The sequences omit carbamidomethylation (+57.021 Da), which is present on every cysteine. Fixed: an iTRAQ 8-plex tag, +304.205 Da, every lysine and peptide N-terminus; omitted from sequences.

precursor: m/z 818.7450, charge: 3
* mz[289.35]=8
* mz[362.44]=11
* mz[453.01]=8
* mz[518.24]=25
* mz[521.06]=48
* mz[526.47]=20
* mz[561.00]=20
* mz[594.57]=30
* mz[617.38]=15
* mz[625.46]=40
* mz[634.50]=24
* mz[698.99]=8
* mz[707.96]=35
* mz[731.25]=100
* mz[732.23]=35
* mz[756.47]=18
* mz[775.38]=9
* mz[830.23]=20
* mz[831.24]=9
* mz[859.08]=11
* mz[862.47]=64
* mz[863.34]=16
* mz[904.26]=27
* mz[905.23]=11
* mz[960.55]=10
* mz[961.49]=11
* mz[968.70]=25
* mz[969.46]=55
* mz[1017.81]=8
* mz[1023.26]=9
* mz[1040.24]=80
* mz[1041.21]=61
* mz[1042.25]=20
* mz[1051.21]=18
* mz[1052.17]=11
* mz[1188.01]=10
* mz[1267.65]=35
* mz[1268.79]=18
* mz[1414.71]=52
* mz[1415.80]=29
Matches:
- GPGTSAEFSEFPLVNVNDNR	0.99
Theoretical neutral mass: 2453.2130 Da
Mass error: +0.1 ppm
Matched intensity: 83%
Cleavages seen: 9 of 19
Fragment matches: 731.25 y6, 1040.24 y9, 862.47 b14^2, 1041.21 y9 M+1, 969.46 b16^2, 1414.71 b11, 521.06 y9^2, 625.46 b10-H2O^2, 707.96 b11^2, 732.23 y6 M+1, 1267.65 b10, 594.57 y10^2, 1415.80 b11 M+1, 904.26 b7, 518.24 y4, 634.50 b10^2, 830.23 y7, 1268.79 b10 M+1, 1051.21 b8, 756.47 b12^2, 617.38 b4 or y5, 1052.17 b8 M+1, 905.23 b7 M+1, 831.24 y7 M+1, 775.38 b6, 698.99 b11-H2O^2

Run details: Taxon: Rattus rattus. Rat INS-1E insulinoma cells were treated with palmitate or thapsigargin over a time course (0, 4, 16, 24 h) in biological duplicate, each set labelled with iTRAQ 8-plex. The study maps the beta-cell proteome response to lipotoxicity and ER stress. Sample conditions: material: INS-1E insulinoma cells; strain: INS-1E. The digest was prepared with trypsin. Measured on LTQ Orbitrap Velos (CID). MS2 resolution: low (0.5 m/z tolerance).